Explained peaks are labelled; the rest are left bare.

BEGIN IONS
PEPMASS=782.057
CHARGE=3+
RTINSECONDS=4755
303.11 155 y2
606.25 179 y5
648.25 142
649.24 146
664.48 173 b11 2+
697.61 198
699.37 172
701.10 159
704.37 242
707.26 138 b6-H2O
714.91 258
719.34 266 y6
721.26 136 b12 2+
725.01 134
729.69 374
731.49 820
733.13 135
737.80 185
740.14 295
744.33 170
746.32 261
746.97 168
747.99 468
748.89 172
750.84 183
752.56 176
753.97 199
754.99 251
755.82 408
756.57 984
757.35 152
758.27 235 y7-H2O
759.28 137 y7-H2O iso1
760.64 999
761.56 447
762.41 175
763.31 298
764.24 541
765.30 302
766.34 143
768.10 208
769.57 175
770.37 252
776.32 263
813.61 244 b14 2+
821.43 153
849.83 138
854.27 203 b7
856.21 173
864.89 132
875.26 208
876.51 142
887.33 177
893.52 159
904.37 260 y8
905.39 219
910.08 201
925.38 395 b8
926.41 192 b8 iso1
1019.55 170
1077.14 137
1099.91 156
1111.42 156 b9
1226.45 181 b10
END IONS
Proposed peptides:
1) [-17.0265]-QRTELNEAWDTLQGLTSDRK | 99%
Elemental formula: C99H158N30O36
Calculated monoisotopic mass: 2343.1455 Da
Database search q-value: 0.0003
Precursor neutral mass: 2343.149 Da
Order not shown by the fragments: Q1-E7, Q13-G14, T16-D18, R19-K20

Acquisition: Proteins were proteolysed with trypsin. Spectra were acquired by CID fragmentation. Expect fragment mass errors of up to 0.5 m/z.